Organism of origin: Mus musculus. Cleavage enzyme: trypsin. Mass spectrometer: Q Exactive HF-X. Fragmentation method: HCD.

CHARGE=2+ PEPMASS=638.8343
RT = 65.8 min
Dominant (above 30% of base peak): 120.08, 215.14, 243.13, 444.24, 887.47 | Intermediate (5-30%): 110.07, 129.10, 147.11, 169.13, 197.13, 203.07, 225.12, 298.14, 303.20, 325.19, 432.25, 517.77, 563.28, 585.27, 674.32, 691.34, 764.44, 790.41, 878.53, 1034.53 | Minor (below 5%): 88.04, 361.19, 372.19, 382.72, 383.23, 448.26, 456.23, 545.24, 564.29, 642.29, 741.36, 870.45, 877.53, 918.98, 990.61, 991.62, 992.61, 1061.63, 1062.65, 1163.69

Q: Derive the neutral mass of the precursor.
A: 1275.654 Da. Working: subtract the proton mass 1.00728 from the m/z, then multiply by 2.

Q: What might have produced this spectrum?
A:
* ELFPVQMEGVK (very strong)

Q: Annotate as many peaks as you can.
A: immonium F 120.08, y1-H2O 129.10, y1 147.11, PV-CO internal 169.13, PV internal 197.13, a2 215.14, b2-H2O 225.12, b2 243.13, y3 303.20, PVQ internal 325.19, b3-H2O 372.19, y4 432.25, y8(2+) 444.24, PVQM internal 456.23, y9(2+) 517.77, y5 563.28, PVQME internal 585.27, PVQMEG internal 642.29, y6-NH3 674.32, y6 691.34, y7 790.41, y8 887.47, y9 1034.53

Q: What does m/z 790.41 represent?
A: That's y7 at m/z 790.41, in other words the last 7 residues (VQMEGVK), charge 1+.

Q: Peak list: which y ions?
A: y1, y3, y4, y5, y6, y7, y8 and y9.

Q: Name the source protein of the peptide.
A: Mitochondrial import receptor subunit TOM40 homolog (Tomm40, Q9QYA2), residues 92 to 102.